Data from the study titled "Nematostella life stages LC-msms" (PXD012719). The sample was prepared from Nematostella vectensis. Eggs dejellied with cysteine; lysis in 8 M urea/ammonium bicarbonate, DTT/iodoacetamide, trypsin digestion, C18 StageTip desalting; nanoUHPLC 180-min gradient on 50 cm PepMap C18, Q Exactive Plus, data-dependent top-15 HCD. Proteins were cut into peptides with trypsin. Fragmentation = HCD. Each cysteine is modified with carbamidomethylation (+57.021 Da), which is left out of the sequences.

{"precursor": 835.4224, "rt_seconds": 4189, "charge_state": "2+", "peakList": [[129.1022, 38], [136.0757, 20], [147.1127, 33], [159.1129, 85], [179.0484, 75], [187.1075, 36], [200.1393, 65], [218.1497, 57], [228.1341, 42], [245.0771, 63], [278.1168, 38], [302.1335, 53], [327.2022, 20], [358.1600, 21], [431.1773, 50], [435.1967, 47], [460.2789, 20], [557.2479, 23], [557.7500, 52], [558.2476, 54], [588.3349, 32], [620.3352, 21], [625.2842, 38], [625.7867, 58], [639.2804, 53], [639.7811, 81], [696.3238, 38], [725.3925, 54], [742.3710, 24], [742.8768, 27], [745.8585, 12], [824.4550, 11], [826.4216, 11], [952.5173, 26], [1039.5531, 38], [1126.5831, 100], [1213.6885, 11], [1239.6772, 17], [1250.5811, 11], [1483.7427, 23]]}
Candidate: SVDELSSQVHQLEAK
Posterior probability: 0.99
Mods: none; Mass error: -1.0 ppm; Bonds covered: 12 of 14; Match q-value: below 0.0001; Organism: Nematostella vectensis; Precursor neutral mass: 1668.830 Da
Peak annotations: 147.1127 -> y1, 218.1497 -> y2, 460.2789 -> y4, 588.3349 -> y5, 725.3925 -> y6, 824.4550 -> y7, 952.5173 -> y8, 1039.5531 -> y9, 1126.5831 -> y10, 1239.6772 -> y11, 620.3352 -> y11++, 1483.7427 -> y13, 742.3710 -> y13++, 187.1075 -> b2, 302.1335 -> b3, 431.1773 -> b4, 129.1022 -> y1-H2O, 200.1393 -> y2-H2O, 159.1129 -> a2, 826.4216 -> precursor-H2O++, 228.1341 -> internal QV, 245.0771 -> internal DE, 358.1600 -> internal DEL, 742.8768 -> y13++ M+1